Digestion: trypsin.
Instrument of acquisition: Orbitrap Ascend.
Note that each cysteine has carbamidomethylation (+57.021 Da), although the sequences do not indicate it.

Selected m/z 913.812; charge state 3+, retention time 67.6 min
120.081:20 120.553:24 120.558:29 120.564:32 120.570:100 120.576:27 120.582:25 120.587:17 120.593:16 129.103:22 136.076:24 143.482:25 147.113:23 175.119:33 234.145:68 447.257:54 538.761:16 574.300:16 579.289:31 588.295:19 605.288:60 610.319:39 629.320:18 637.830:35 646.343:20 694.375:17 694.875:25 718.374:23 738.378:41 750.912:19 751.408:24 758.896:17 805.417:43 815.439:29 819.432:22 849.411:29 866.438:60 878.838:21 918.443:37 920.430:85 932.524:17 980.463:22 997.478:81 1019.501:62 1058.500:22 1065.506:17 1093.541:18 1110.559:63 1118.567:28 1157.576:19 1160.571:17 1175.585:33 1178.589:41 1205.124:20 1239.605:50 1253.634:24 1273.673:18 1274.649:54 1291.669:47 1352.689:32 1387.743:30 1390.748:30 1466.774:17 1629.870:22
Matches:
1) YYHNNILGTVVLLELMQQYNVSK	almost certain
PTMs: none
Monoisotopic mass: 2738.4102 Da
Intensity explained: 53%
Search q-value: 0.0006
Precursor neutral mass: 2738.414 Da
Residues the ladder does not order: Y1-L7, G8-T9, N20-V21
Fragment annotation: 129.103 is y1-H2O; 136.076 is imm. Y; 147.113 is y1; 234.145 is y2; 447.257 is y4; 538.761 is b9++; 579.289 is b10-H2O++; 588.295 is b10++; 610.319 is y5; 629.320 is b11-NH3++; 637.830 is b11++; 694.375 is b12++; 694.875 is b12++ iso1; 738.378 is y6; 750.912 is b13++; 751.408 is b13++ iso1; 815.439 is b14++; 849.411 is y7-NH3; 866.438 is y7; 918.443 is b7; 980.463 is y8-NH3; 997.478 is y8; 1058.500 is b9-H2O; 1093.541 is y9-NH3; 1110.559 is y9; 1157.576 is b10-H2O; 1175.585 is b10; 1239.605 is y10; 1253.634 is b21++; 1274.649 is b11; 1352.689 is y11; 1387.743 is b12; 1629.870 is b14